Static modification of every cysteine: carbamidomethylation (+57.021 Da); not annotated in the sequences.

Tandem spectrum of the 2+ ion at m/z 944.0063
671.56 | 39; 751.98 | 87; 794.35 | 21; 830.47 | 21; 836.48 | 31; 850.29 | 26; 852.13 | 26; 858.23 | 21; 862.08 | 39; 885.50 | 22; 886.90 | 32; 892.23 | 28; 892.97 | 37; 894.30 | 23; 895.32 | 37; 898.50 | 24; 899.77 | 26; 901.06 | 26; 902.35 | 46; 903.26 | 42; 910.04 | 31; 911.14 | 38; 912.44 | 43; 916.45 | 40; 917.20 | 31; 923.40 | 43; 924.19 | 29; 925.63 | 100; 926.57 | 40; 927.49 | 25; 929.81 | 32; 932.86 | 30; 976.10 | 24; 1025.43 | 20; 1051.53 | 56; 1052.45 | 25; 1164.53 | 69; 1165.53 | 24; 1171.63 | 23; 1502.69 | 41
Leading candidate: IGVDPQIIQEFMQLAGK (confidence 90%)
PTMs: none; Elemental formula: C85H139N21O25S; Theoretical neutral mass: 1885.9972 Da; Mass error: +0.5 ppm; Matched intensity: 28%; Bonds covered: 5 of 16; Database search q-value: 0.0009; Measured neutral mass: 1885.998 Da; Order taken from the database: I1-D4, P5-I7, F11-K17
Ions assigned: y13++ at 751.98 | y7 at 794.35 | b8 at 836.48 | y8 at 923.40 | y9 at 1051.53 | y9 13C at 1052.45 | y10 at 1164.53 | y10 13C at 1165.53 | y13 at 1502.69

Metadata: Proteolysis: trypsin. The data were collected using CID fragmentation. Fragment m/z values are accurate only to about 0.5.